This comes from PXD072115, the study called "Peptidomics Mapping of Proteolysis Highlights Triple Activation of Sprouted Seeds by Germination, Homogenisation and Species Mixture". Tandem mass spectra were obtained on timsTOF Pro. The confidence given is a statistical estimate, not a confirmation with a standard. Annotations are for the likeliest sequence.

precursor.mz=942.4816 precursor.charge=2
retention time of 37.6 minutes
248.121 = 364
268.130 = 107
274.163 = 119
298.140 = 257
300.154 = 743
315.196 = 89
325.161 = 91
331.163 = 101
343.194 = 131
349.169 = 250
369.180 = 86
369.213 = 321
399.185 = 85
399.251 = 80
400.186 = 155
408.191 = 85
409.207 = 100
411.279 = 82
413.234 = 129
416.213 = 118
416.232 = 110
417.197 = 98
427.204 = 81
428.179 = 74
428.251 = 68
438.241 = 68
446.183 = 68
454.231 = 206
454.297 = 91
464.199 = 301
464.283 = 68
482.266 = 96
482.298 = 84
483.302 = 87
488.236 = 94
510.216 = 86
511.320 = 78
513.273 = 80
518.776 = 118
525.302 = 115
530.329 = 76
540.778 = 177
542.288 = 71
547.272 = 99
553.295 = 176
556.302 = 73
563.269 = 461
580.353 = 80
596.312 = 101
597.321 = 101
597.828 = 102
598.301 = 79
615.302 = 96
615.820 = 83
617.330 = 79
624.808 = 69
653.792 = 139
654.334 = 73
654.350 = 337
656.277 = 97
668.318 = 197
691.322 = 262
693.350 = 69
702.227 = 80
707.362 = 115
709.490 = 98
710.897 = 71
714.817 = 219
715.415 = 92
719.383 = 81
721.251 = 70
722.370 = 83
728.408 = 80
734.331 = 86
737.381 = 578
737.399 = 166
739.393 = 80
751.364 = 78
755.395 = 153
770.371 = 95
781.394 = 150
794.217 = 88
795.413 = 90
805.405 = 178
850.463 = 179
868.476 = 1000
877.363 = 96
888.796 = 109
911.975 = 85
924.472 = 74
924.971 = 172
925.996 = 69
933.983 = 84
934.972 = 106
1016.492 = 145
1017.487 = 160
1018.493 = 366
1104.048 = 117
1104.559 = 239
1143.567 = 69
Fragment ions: 248.12 y2 +TQ, 349.17 y3 +T, 464.20 y4 +D, 563.27 y5 +V, 691.32 y6 +Q, 1016.49 y9 +PDL, 369.21 b4, 482.30 b5 +I, 654.35 b7 +GD, 755.40 b8 +T, 868.48 b9 +I, 331.16 y3-H2O, 446.18 y4-H2O, 464.28 b5-H2O, 737.38 b8-H2O, 850.46 b9-H2O, 933.98 p-NH3++, 417.20 int VDTT, 454.23 int PDLQ, 553.30 int PDLQV, 1017.49 y9 isotope
Putative IDs:
1. PGLTIGDTIPDLQVDTTQ (confidence 0.99)
Chemical formula: C81H134N20O31 | Precursor mass error: -2.0 ppm | Share of listed intensity explained: 37% | Order taken from the database: P1-T4, G6-D7, P10-L12, T17-Q18